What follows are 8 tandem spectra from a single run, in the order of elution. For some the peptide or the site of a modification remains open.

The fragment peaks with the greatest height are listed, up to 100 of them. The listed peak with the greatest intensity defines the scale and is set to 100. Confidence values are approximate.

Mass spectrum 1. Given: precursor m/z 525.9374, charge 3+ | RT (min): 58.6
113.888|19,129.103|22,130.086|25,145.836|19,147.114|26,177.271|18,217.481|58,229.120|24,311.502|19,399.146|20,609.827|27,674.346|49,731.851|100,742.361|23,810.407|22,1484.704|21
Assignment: LDELRDEGK(+57.02)ASSAK
How sure: 15%
Runners-up: LDELRD(+57.02)EGKASSAK, 10%; LDELRDE(+57.02)GKASSAK, 10%
Peak annotations, assuming the first:
ion	m/z
y(1)-H2O	129.103
y(1)-NH3	130.086
y(1)	147.114
b(2)	229.120
y(11)++	609.827
y(12)++	674.346
y(13)++	731.851
b(6)	742.361

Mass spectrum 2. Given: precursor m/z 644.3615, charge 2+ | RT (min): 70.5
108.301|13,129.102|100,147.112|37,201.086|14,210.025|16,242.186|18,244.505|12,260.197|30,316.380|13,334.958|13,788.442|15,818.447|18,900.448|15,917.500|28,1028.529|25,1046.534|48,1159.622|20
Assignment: KIEEQLTLE(+57.02)K
How sure: 55%
Runners-up: KIEE(+57.02)QLTLEK, 10%
Peak annotations, assuming the first:
ion	m/z
y(1)-H2O	129.102
y(1)	147.112
b(2)	242.186
y(6)	788.442
y(7)	917.500
y(8)-H2O	1028.529
y(8)	1046.534
y(9)	1159.622

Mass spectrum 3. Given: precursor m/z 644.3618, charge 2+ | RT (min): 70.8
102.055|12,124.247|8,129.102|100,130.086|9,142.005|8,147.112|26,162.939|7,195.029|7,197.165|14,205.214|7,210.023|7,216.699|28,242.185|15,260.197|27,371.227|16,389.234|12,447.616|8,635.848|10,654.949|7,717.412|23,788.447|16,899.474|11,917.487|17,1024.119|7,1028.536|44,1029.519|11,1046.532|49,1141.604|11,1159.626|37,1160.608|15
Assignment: KIEEQLTLE(+57.02)K
How sure: 30%
Runners-up: KIEE(+57.02)QLTLEK, 20%
Peak annotations, assuming the first:
ion	m/z
E immonium	102.055
y(1)-H2O	129.102
y(1)-NH3	130.086
y(1)	147.112
b(2)	242.185
b(3)	371.227
parent-NH3++	635.848
y(6)	788.447
y(7)-H2O	899.474
y(7)	917.487
y(8)	1046.532
b(9)	1141.604

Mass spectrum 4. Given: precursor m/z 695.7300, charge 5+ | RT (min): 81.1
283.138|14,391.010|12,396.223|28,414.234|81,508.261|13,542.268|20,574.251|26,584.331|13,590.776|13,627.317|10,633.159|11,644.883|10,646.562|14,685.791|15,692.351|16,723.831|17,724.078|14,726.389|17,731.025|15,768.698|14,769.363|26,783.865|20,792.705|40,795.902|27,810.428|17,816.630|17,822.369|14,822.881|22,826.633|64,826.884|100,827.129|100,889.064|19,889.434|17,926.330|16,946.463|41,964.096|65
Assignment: AVGDKLPEC(+57.02)EADDGC(+57.02)PK(+42.01)PPEIAHGYVEHSVR
How sure: 30%
Peak annotations:
ion	m/z
int GDKL	414.234
y(9)++	542.268
b(6)	584.331
y(5)	627.317
y(18)+++	692.351
y(6)	726.389
y(21)+++	792.705
y(14)++	795.902
b(8)	810.428
y(23)+++	889.064
y(8)	946.463

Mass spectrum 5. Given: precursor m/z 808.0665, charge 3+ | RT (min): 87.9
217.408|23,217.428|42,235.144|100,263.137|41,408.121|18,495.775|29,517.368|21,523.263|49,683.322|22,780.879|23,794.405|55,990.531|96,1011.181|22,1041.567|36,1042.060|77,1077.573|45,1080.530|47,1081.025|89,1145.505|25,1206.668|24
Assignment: VYAC(+57.02)EVTHQGLSSPVTK(+42.01)SFNR
How sure: 40%
Peak annotations:
ion	m/z
a(2)	235.144
b(2)	263.137
y(8)++	495.775
y(4)	523.263
y(6)	794.405
y(8)	990.531
y(9)	1077.573
y(19)++	1080.530
y(19)++ iso1	1081.025
b(10)	1145.505

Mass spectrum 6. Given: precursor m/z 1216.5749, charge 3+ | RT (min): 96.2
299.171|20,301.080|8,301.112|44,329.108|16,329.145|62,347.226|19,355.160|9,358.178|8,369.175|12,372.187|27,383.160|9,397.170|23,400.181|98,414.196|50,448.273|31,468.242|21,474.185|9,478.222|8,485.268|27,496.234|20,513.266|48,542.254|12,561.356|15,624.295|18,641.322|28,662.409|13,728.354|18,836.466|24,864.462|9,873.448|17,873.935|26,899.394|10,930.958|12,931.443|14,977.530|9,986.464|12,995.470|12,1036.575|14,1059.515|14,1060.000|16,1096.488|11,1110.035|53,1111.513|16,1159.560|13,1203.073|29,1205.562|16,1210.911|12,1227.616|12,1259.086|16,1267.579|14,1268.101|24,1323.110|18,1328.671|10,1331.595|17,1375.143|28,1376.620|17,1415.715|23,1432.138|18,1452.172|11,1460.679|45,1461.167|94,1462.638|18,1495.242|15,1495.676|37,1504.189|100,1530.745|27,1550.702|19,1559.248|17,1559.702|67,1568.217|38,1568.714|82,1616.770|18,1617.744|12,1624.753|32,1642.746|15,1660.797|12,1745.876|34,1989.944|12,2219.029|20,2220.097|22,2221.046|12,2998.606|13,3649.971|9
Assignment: VDNALQSGNSQESVTEQDSKDST(+27.99)YSLSSTLTLSK
How sure: 45%
Runners-up: VDNALQSGNSQESVTEQDSKDSTYSLSS(+27.99)TLTLSK, 15%; VDNALQSGNSQESVTEQDSKDSTYSLS(+27.99)STLTLSK, 15%; VDNALQSGNSQESVTEQDSKDS(+27.99)TYSLSSTLTLSK, 10%
Peak annotations, assuming the first:
ion	m/z
int NAL	299.171
int DNA	301.112
b(3)	329.145
y(3)	347.226
a(4)	372.187
b(4)-NH3	383.160
b(4)	400.181
int DNAL	414.196
y(4)	448.273
a(5)	485.268
b(5)-NH3	496.234
b(5)	513.266
y(5)	561.356
b(6)-NH3	624.295
b(6)	641.322
y(6)	662.409
b(7)	728.354
y(8)	836.466
y(16)++	873.448
y(17)++	930.958
b(10)	986.464
y(10)	1036.575
y(19)++	1059.515
b(11)-H2O	1096.488
y(20)++	1110.035
y(21)++	1159.560
y(22)++	1203.073
parent-NH3+++	1210.911
y(23)-NH3++	1259.086
y(23)++	1267.579
y(24)-NH3++	1323.110
y(12)	1328.671
y(25)++	1375.143
y(13)	1415.715
y(27)-NH3++	1452.172
y(27)++	1460.679
y(28)-NH3++	1495.676
y(28)++	1504.189
y(14)	1530.745
y(29)-H2O++	1559.248
y(29)-NH3++	1559.702
y(29)++	1568.217
y(29)++ iso1	1568.714
y(30)++	1624.753
b(16)-NH3	1642.746
y(16)	1745.876
y(20)	2219.029

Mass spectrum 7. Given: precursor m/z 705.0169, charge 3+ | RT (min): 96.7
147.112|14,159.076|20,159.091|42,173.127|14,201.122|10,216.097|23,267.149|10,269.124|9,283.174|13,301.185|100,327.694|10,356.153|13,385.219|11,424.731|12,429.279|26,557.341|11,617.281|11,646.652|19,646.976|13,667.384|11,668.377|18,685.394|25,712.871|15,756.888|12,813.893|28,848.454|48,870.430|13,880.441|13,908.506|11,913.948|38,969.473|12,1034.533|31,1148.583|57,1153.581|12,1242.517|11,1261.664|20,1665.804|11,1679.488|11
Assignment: ASQSIS(+27.99)SYLNWYQQKPGK
How sure: 45%
Runners-up: ASQSISS(+27.99)YLNWYQQKPGK, 45%
Peak annotations, assuming the first:
ion	m/z
y(1)	147.112
b(2)	159.076
W immonium	159.091
int SI-CO	173.127
int SI	201.122
int SQ	216.097
b(3)-H2O	269.124
y(3)-H2O	283.174
y(3)	301.185
b(4)-H2O	356.153
int QQK	385.219
y(7)++	424.731
y(4)	429.279
y(5)	557.341
y(6)	685.394
y(11)++	712.871
y(13)++	813.893
y(7)	848.454
y(14)++	870.430
y(15)++	913.948
y(16)-NH3++	969.473
y(8)	1034.533
y(9)	1148.583
y(10)	1261.664

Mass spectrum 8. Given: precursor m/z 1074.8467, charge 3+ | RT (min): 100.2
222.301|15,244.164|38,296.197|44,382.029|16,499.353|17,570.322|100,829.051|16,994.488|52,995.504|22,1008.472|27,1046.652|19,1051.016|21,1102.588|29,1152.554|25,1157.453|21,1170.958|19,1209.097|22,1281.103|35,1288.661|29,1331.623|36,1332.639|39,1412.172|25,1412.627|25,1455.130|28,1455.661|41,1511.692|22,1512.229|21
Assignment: VTISC(+57.02)TGSS(+27.99)SNIGAGYDVHWYQQLPGTAPK
How sure: 10%
Runners-up: VTISC(+57.02)TGS(+27.99)SSNIGAGYDVHWYQQLPGTAPK, 10%; VTISC(+57.02)TGSSS(+27.99)NIGAGYDVHWYQQLPGTAPK, 10%
Peak annotations, assuming the first:
ion	m/z
y(2)	244.164
b(3)-H2O	296.197
y(6)	570.322
y(18)++	994.488
y(19)++	1051.016
y(10)	1102.588
y(24)++	1281.103
y(11)	1288.661
y(25)++	1331.623
y(27)++	1455.130
y(28)++	1511.692

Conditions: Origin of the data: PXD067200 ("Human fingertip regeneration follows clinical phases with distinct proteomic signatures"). The sample material stems from Homo sapiens. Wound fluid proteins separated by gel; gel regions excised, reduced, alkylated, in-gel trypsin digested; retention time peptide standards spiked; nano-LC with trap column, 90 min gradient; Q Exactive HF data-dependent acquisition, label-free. Experimental condition: material: wound fluid; clinical group: fingertip amputation wound; treatment: silicone finger cap. Proteins were proteolysed with trypsin. Instrument used: Q Exactive HF.